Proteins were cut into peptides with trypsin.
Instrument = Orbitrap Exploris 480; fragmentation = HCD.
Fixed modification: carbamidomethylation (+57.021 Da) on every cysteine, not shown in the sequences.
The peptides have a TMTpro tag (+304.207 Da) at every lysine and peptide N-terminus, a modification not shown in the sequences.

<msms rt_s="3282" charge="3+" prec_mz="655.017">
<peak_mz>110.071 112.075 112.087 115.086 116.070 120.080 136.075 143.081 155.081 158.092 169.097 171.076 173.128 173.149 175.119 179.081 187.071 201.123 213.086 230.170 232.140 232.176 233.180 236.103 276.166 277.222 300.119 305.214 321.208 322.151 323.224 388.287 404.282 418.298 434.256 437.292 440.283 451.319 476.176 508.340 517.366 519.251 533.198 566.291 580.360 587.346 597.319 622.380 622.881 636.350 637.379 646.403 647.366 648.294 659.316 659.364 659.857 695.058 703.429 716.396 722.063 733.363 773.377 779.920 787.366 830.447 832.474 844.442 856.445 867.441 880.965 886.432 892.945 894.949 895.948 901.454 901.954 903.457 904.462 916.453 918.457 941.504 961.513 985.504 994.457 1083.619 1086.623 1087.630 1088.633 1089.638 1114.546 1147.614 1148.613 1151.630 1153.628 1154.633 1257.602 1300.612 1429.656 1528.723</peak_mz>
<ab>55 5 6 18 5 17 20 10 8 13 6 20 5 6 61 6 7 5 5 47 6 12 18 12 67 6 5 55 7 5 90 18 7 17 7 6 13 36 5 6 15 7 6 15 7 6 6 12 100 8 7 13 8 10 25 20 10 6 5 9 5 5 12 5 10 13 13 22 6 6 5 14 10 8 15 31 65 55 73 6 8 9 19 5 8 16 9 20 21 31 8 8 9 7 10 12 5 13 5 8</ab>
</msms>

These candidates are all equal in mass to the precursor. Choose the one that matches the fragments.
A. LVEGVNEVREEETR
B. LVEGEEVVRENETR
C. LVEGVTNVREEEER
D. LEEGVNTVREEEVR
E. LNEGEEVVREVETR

B fits best.

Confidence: firm, 99%
Assignments: {"immonium R-NH3": 112.09, "y1-NH3": 158.09, "y1": 175.12, "y2": 276.17, "whole tag": 305.21, "b1": 418.30, "b2": 517.37, "y4": 519.25, "y9++": 566.29, "b3": 646.40, "y5": 648.29, "y11++": 659.32, "b4": 703.43, "y13++": 773.38, "b11++": 779.92, "y6-NH3": 787.37, "b5": 832.47, "b12++": 844.44, "y7-NH3": 886.43, "y7": 903.46, "b6": 961.51, "y8-NH3": 985.50, "y9-NH3": 1114.55, "y11-NH3": 1300.61, "y12-NH3": 1429.66, "y13-NH3": 1528.72}